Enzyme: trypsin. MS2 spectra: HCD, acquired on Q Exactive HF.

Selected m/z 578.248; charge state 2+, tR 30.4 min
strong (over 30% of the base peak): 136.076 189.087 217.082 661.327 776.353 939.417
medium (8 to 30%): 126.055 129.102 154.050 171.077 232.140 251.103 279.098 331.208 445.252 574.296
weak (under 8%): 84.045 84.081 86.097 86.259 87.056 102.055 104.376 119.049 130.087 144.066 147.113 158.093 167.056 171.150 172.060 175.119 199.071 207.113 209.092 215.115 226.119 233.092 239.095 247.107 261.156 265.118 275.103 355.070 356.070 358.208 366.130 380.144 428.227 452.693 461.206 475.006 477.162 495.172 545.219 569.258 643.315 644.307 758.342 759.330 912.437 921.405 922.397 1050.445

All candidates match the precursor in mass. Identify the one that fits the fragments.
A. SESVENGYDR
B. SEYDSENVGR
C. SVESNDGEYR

The peptide is SEYDSENVGR (B).

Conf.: very strong
Fragment matches:
84.05  immonium E-H2O
87.06  immonium N
102.06  immonium E
136.08  immonium Y
158.09  y(1)-NH3
175.12  y(1)
189.09  a(2)
199.07  b(2)-H2O
215.12  y(2)-NH3
217.08  b(2)
232.14  y(2)
251.10  internal YD-CO
279.10  internal YD
331.21  y(3)
366.13  internal YDS
380.14  b(3)
428.23  y(4)-NH3
445.25  y(4)
461.21  y(8)-H2O²⁺
477.16  b(4)-H2O
495.17  b(4)
574.30  y(5)
643.32  y(6)-H2O
661.33  y(6)
758.34  y(7)-H2O
759.33  y(7)-NH3
776.35  y(7)
921.41  y(8)-H2O
922.40  y(8)-NH3
939.42  y(8)
1050.45  y(9)-H2O